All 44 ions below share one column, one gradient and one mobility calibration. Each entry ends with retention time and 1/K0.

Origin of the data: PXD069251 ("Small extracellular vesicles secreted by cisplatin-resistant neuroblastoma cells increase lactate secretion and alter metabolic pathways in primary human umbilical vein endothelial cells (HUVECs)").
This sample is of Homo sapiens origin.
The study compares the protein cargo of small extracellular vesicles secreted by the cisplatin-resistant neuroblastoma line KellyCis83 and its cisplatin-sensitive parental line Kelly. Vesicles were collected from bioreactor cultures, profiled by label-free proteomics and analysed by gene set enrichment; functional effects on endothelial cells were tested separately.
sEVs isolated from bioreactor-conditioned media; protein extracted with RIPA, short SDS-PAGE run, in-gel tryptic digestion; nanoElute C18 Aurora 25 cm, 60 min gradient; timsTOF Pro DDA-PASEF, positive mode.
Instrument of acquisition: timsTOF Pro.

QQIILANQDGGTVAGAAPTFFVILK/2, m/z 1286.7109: 54.4 min, 1/K0 1.322
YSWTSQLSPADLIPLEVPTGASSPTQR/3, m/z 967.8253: 55.0 min, 1/K0 1.013
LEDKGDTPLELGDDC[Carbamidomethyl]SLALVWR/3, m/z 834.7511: 47.3 min, 1/K0 0.951
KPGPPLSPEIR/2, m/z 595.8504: 18.1 min, 1/K0 0.919
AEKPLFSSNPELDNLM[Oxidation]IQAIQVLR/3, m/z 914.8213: 51.0 min, 1/K0 1.011
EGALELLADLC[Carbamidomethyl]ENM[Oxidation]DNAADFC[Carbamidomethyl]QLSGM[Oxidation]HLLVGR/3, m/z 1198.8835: 54.9 min, 1/K0 1.080
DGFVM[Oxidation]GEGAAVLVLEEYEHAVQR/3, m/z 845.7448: 54.0 min, 1/K0 1.134
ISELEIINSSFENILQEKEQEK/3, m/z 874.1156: 50.8 min, 1/K0 0.984
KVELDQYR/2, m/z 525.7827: 13.5 min, 1/K0 0.856
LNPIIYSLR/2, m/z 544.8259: 39.4 min, 1/K0 0.896
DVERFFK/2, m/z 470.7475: 27.0 min, 1/K0 0.810
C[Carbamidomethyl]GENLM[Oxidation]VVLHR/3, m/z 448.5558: 22.1 min, 1/K0 0.758
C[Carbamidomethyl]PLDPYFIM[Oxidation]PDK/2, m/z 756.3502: 37.4 min, 1/K0 1.017
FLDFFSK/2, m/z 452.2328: 42.1 min, 1/K0 0.799
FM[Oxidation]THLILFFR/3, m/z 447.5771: 43.0 min, 1/K0 0.844
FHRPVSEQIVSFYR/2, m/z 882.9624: 26.2 min, 1/K0 1.104
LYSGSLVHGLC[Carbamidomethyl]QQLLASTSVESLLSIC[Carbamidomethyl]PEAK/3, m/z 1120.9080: 56.7 min, 1/K0 1.342
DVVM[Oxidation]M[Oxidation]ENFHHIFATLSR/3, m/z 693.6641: 35.7 min, 1/K0 0.907
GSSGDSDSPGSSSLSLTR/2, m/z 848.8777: 20.4 min, 1/K0 1.038
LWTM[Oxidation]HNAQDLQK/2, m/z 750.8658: 15.6 min, 1/K0 1.023
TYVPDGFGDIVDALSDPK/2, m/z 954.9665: 52.7 min, 1/K0 1.160
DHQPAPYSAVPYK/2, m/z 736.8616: 20.1 min, 1/K0 0.982
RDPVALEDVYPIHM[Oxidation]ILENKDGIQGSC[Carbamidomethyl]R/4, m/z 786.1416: 38.0 min, 1/K0 0.982
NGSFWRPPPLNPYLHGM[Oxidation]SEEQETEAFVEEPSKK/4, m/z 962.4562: 37.2 min, 1/K0 1.106
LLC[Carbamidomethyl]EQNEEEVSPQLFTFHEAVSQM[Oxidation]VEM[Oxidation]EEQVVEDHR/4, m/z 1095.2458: 46.6 min, 1/K0 1.141
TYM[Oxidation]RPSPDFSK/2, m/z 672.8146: 13.7 min, 1/K0 0.960
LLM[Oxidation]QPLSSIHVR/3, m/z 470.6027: 27.8 min, 1/K0 0.804
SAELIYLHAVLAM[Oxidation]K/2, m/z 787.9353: 38.6 min, 1/K0 1.086
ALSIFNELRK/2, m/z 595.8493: 32.0 min, 1/K0 0.926
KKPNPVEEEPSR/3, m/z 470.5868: 8.0 min, 1/K0 0.779
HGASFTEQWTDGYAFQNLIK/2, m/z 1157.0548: 45.8 min, 1/K0 1.251
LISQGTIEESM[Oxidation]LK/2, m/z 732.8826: 25.1 min, 1/K0 1.007
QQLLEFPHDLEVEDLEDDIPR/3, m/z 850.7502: 50.4 min, 1/K0 0.950
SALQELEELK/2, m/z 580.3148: 36.0 min, 1/K0 0.919
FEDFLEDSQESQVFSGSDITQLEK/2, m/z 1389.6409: 48.7 min, 1/K0 1.371
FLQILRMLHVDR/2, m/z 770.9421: 42.8 min, 1/K0 1.010
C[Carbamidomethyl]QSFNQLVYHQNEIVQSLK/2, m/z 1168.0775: 36.5 min, 1/K0 1.249
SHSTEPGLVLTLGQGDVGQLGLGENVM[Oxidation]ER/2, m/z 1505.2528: 43.5 min, 1/K0 1.377
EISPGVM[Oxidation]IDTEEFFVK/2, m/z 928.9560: 45.5 min, 1/K0 1.134
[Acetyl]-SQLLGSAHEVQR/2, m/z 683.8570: 19.8 min, 1/K0 1.012
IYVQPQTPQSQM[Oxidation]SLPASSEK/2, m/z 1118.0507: 23.3 min, 1/K0 1.198
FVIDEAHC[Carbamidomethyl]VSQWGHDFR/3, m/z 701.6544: 33.9 min, 1/K0 0.959
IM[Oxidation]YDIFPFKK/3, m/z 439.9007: 36.0 min, 1/K0 0.766
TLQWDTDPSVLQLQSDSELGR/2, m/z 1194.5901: 45.3 min, 1/K0 1.281